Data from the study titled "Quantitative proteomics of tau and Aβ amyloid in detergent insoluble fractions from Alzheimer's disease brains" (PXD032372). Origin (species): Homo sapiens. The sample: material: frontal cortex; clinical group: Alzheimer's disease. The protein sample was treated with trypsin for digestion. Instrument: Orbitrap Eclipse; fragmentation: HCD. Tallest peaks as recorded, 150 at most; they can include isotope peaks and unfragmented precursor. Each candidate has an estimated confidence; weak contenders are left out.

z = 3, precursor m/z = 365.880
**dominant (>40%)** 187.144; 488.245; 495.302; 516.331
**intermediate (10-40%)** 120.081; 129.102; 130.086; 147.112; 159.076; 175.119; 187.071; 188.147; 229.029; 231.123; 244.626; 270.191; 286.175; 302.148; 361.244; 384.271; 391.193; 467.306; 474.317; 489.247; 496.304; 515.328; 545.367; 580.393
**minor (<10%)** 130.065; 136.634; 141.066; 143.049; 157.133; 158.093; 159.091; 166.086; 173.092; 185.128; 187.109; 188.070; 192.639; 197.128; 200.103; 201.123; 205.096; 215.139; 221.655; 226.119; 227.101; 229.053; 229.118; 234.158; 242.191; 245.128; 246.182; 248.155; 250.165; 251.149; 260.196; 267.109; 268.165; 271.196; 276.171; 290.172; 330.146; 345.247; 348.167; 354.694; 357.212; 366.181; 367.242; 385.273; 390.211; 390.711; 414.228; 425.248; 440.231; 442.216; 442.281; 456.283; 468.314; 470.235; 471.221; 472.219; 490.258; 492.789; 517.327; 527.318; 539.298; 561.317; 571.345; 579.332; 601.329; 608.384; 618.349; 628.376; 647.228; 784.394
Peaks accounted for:
  175.119 y1+ +R
  391.193 y3+ +SE
  488.245 y4+ +P
  244.626 y4++
  601.329 y5+ +L
  270.191 b2+ +RL
  495.302 b4+ +PQ
  248.155 b4++
  608.384 b5+ +L
  158.093 y1-NH3+
  470.235 y4-H2O+
  471.221 y4-NH3+
  467.306 a4+
  580.393 a5+
  245.128 y4++ 13C
  271.196 b2+ 13C
  489.247 y4+ 13C
  496.304 b4+ 13C
Peptide: RLPQLPSER - 99%
Bonds covered: 5 of 8
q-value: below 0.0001
Protein's organism: Homo sapiens
Neutral mass: 1094.618 Da
Residues the ladder does not order: R1-L2, P3-Q4, S7-E8
Another precursor seems to contribute: LKDIGPEVVK (3+), giving y1+ 147.112, y2+ 246.182, y3+ 345.247, b3+ 357.212, b5+ 527.318, y5+ 571.345